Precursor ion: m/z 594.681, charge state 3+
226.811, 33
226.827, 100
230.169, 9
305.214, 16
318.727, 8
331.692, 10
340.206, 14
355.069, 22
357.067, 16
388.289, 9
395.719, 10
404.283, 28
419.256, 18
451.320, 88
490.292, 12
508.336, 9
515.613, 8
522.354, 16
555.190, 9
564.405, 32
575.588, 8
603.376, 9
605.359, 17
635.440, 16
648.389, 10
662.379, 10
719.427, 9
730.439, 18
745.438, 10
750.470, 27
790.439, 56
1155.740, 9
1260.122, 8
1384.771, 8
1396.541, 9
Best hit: [+304.2071]-VSNGQLEDALK[+304.2071] 99%
Chemical formula: C65[13C]14H134N16[15N]4O25; Monoisotopic mass: 1781.0180 Da; Share of listed intensity explained: 42%; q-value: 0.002
Peak identities: 451.320 [y1] | 790.439 [b5] | 564.405 [y2] | 404.283 [b1] | 750.470 [y4] | 605.359 [b3] | 305.214 [cleaved tag] | 635.440 [y3] | 662.379 [b4]

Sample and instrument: The peptides come from proteins digested with trypsin. Mass spectrometer used: Orbitrap Fusion Lumos.